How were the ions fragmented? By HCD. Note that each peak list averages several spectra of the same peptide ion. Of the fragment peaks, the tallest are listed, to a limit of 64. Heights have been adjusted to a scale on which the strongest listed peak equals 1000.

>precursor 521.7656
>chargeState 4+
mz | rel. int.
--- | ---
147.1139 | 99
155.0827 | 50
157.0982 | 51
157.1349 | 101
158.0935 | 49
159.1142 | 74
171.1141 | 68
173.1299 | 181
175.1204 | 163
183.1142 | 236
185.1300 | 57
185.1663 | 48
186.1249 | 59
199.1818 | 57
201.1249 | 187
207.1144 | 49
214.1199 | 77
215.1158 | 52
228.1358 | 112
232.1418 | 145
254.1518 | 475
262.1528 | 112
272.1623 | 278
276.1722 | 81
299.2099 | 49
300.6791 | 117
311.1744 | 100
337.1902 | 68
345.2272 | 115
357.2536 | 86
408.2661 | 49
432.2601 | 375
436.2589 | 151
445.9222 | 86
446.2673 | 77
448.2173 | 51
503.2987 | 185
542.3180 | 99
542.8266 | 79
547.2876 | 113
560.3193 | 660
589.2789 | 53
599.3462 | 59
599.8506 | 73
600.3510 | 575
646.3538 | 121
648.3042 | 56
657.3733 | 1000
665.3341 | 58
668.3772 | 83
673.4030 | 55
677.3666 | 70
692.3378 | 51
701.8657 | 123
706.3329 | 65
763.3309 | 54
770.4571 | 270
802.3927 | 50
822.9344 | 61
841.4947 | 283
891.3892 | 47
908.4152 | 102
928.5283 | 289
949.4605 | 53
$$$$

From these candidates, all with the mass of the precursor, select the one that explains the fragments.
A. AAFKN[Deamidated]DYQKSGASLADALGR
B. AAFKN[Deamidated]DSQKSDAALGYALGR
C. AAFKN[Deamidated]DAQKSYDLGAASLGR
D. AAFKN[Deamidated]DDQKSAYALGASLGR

Option D, AAFKN[Deamidated]DDQKSAYALGASLGR.

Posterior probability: 0.99
Explained peaks: [(560.3193, "y6"), (254.1518, "ASL-H2O internal"), (432.2601, "y4"), (272.1623, "ASL internal"), (503.2987, "y5"), (175.1204, "y1"), (232.1418, "y2"), (345.2272, "y3"), (706.3329, "b13++"), (648.3042, "b6"), (673.4030, "y7"), (763.3309, "b7"), (589.2789, "b11++"), (215.1158, "y2-NH3"), (158.0935, "y1-NH3"), (891.3892, "b8")]